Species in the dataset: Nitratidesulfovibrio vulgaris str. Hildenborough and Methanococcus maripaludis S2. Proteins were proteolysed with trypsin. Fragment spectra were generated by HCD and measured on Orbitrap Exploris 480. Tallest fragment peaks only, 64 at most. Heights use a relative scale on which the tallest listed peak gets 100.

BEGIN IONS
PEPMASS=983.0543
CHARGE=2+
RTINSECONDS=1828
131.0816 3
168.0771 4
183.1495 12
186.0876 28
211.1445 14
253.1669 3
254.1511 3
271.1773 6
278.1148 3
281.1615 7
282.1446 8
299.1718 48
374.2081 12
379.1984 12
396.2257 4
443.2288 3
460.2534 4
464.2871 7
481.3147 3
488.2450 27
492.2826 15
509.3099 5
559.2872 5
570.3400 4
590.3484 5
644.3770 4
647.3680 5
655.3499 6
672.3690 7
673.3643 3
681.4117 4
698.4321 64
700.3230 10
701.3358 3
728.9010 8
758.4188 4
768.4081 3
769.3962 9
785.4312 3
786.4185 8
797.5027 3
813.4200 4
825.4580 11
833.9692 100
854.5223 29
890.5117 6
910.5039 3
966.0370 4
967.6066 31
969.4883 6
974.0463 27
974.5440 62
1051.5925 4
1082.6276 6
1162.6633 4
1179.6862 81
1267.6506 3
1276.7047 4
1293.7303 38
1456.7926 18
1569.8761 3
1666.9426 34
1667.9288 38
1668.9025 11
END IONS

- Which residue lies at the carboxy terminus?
  K, lysine.

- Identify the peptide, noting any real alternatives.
  QGIPLYNPDIGVPLGQRK, confident

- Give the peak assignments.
  833.9692: y15(2+) | 1179.6862: y11 | 698.4321: y6 | 974.5440: prec-NH3(2+) | 299.1718: b3 | 1293.7303: y12 | 1666.9426: y15 | 967.6066: y9 | 854.5223: y8 | 186.0876: b2 | 974.0463: prec-H2O(2+) | 1456.7926: y13 | 492.2826: b5-NH3 | 211.1445: int(IP) | 374.2081: int(PLY) | 379.1984: b4-NH3 | 183.1495: int(IP-CO) | 825.4580: y15-NH3(2+) | 769.3962: b7-NH3 | 282.1446: b3-NH3 | 786.4185: b7 | 728.9010: y13(2+) | 672.3690: b6 | 281.1615: b3-H2O | 1082.6276: y10 | 890.5117: y16(2+) | 271.1773: a3 | 655.3499: b6-NH3 | 647.3680: y12(2+) | 590.3484: y11(2+) | 509.3099: b5 | 644.3770: a6 | 168.0771: b2-H2O | 396.2257: b4 | 1276.7047: y12-NH3 | 1162.6633: y11-NH3 | 681.4117: y6-NH3 | 758.4188: a7 | 910.5039: y17-NH3(2+) | 1569.8761: y14 | 481.3147: a5 | 797.5027: y7 | 254.1511: int(GVP) | 278.1148: int(YN) | 768.4081: b7-H2O

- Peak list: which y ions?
  y6, y7, y8, y9, y10, y11, y12, y13, y14, y15 and y16.

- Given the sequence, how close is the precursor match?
  The calculated m/z equals 983.0494; accordingly, the error equals +4.9 ppm.

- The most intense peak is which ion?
  The ion at m/z 833.9692 is y15(2+), corresponding to the last 15 residues (PLYNPDIGVPLGQRK), charge 2+.